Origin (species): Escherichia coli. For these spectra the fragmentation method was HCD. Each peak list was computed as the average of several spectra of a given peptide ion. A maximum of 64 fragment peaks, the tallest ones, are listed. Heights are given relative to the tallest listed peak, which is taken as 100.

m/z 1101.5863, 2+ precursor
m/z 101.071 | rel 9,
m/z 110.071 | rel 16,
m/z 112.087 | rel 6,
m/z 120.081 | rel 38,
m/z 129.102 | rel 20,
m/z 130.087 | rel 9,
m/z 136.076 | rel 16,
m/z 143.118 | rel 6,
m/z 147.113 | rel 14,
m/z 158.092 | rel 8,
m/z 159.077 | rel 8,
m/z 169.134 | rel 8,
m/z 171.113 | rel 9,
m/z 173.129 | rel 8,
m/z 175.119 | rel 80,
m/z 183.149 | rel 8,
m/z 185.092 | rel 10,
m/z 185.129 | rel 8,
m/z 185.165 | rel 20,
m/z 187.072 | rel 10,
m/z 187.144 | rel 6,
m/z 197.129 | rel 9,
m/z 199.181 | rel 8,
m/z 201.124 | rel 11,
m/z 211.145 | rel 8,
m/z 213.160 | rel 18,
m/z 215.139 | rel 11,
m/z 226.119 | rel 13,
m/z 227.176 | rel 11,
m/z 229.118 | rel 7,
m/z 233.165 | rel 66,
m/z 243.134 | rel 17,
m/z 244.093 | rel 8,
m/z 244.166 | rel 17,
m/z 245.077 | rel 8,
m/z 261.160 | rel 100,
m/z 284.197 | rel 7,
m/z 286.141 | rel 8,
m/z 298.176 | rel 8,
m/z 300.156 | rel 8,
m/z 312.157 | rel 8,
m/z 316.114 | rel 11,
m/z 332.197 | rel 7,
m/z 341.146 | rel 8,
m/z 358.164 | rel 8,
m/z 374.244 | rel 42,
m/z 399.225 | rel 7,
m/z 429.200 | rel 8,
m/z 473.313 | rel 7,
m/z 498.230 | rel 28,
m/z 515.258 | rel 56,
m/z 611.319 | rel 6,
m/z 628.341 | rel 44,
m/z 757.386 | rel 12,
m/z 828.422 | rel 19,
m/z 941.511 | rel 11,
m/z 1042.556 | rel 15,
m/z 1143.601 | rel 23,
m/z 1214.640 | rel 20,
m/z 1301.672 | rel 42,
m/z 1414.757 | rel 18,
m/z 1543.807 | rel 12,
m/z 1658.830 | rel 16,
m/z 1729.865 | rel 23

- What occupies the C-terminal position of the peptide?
  Arginine, symbol R.

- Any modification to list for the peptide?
  No, none.

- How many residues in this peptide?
  Residue count: 20.

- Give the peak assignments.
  [(101.071, "Imm-Q"), (112.087, "Imm-R-NH3"), (120.081, "Imm-F"), (143.118, "internal VA-CO"), (158.092, "y1-NH3"), (159.077, "internal SA"), (171.113, "internal VA"), (173.129, "internal LS-CO"), (175.119, "y1"), (183.149, "internal LP-CO"), (185.129, "internal LA"), (185.165, "internal LV-CO"), (187.072, "internal AD"), (187.144, "internal TL-CO"), (197.129, "internal TL-H2O"), (199.181, "internal IL-CO"), (201.124, "internal LS"), (211.145, "internal LP"), (213.160, "internal LV"), (215.139, "internal TL"), (226.119, "internal PQ"), (227.176, "internal IL"), (233.165, "a2"), (243.134, "internal EL"), (244.093, "internal QD"), (245.077, "internal DE"), (261.160, "b2"), (284.197, "internal LVA"), (286.141, "internal VAD"), (316.114, "internal ADE"), (341.146, "internal PQD"), (358.164, "internal DEL"), (374.244, "b3"), (399.225, "internal LVAD"), (429.200, "internal ADEL"), (473.313, "b4"), (498.230, "y4-NH3"), (515.258, "y4"), (611.319, "y5-NH3"), (628.341, "y5"), (757.386, "y6"), (828.422, "y7"), (941.511, "y8"), (1042.556, "y9"), (1143.601, "y10"), (1214.640, "y11"), (1301.672, "y12"), (1414.757, "y13"), (1543.807, "y14"), (1658.830, "y15"), (1729.865, "y16")]

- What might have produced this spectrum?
  FILVADELSATTLAELPQDR (prob. 0.99)

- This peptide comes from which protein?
  Phosphoenolpyruvate-dependent phosphotransferase system (ptsP, P37177), residues 323 to 342.

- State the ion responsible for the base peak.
  m/z 261.160 = b2; the first 2 residues (FI), charge 1+.